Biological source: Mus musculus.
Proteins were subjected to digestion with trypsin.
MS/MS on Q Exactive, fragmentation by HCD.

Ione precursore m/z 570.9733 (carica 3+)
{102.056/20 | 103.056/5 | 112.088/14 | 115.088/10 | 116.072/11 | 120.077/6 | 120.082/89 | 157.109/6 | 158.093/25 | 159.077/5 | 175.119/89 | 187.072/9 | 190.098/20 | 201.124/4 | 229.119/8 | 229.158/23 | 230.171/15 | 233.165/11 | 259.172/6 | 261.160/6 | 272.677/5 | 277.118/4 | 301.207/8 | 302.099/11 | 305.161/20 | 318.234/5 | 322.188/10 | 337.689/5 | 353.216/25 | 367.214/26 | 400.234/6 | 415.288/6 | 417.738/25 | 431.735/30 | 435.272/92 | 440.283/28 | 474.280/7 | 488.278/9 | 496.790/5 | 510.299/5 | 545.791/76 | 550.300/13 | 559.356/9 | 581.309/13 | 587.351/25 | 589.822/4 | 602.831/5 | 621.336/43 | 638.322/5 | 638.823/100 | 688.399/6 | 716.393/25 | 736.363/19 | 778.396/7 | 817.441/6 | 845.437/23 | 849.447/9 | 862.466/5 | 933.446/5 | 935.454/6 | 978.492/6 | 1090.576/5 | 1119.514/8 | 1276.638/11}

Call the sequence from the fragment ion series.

Since the precursor at m/z 570.9733 has charge 3+, its neutral mass is 1709.898 Da.

y-ion ladder, read starting at the C-terminus, from H2O plus a proton (19.018):
y1 175.119: +156.101 = R
y2 322.188: +147.069 = F
y3 435.272: +113.084 = L/I
y4 550.300: +115.028 = D
y5 621.336: +71.036 = A
y6 736.363: +115.027 = perhaps D
y7 849.447: +113.084 = L/I
y8 978.492: +129.045 = E
Difference between MH+ and the last y ion: 732.41 = a stretch that the mass alone does not identify

Start at 1.007 (a proton) and follow the b series from the N-terminus:
b1 301.207: +300.200 = A with the terminal +229.16
b(n) 862.466: +561.259 = a stretch that the mass alone does not identify
b(n) 1090.576: +228.110 = possibly D + L/I, or E + V, or M + P
b(n) 1276.638: +186.062 = possibly W, or A + D, or E + G
From the end of the b ladder to the whole peptide (MH+, less water): 416.26 = a stretch that the mass alone does not identify

Across the two ladders, b 301.207 to the complement of y 978.492: 432.21 = a stretch that the mass alone does not identify

Reading, N- to C-terminus: (tmt)-A<gap 432.21>EL<gap 115.027>ADLFR (unresolved stretches are given as masses). Mass does not tell L from I, so L stands for either.

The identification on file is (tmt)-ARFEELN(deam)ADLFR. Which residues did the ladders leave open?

432.21: RFE, 432.212 by calculation
115.027: N(deam), 115.027 by calculation
Calculated mass 1709.894 Da; observed 1709.898 Da.

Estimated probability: 99%
Interpreted peaks:
102.056,E immonium
112.088,R-NH3 immonium
120.082,F immonium
157.109,y1-H2O
158.093,y1-NH3
159.077,internal N(deam)A-CO
175.119,y1
187.072,internal N(deam)A
201.124,internal LN(deam)-CO
229.119,internal LN(deam)
229.158,b2(2+)
230.171,intact tag
233.165,internal LF-CO
261.160,internal LF
277.118,internal FE
301.207,b1
302.099,internal N(deam)AD
305.161,y2-NH3
322.188,y2
367.214,b4(2+)
431.735,b5(2+)
435.272,y3
440.283,b2-NH3
488.278,b6(2+)
545.791,b7(2+)
550.300,y4
581.309,b8(2+)
587.351,b3-NH3
621.336,y5
638.823,b9(2+)
716.393,b4-NH3
736.363,y6
845.437,b5-NH3
849.447,y7
862.466,b5
978.492,y8
1090.576,b7
1276.638,b9